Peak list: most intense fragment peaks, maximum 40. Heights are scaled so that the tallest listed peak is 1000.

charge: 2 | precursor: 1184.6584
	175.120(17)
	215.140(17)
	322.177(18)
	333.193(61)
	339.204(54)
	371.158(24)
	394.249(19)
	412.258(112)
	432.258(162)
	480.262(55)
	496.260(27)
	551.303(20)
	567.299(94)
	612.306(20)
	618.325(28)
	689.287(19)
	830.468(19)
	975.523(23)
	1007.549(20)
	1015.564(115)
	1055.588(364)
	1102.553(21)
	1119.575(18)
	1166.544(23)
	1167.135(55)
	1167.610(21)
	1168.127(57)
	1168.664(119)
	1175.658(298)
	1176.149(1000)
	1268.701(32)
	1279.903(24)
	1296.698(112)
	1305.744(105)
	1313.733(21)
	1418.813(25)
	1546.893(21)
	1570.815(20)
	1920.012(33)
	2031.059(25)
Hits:
1. QPIPSEGLQLHLPQVLADAVSR (confidence 0.90)
Mods: none | Calculated mass: 2367.2910 Da | Intensity explained: 80% | Bonds covered: 10 of 21 | Protein match: Double-stranded RNA-specific editase 1 (ADARB1, P78563) | Residues: 308-329 | Organism: Homo sapiens | Precursor neutral mass: 2367.302 Da | Stretches of unproven order: Q1-I3, P4-L8, P13-Q14, V15-L16, A17-D18, A19-S21
Identified fragments: 175.12 = y1; 322.18 = b3-NH3; 339.20 = b3; 371.16 = internal-PSEG; 412.26 = internal-GLQL; 432.26 = y4; 618.33 = y6; 830.47 = y8; 1015.56 = y19++; 1055.59 = y10; 1168.66 = y11; 1175.66 = precursor-H2O++; 1176.15 = precursor-NH3++; 1296.70 = b12-NH3; 1305.74 = y12; 1313.73 = b12; 1418.81 = y13; 1546.89 = y14; 1920.01 = b18-NH3

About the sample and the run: Material from Homo sapiens was analysed. The proteins underwent trypsin digestion. Frag. method: HCD.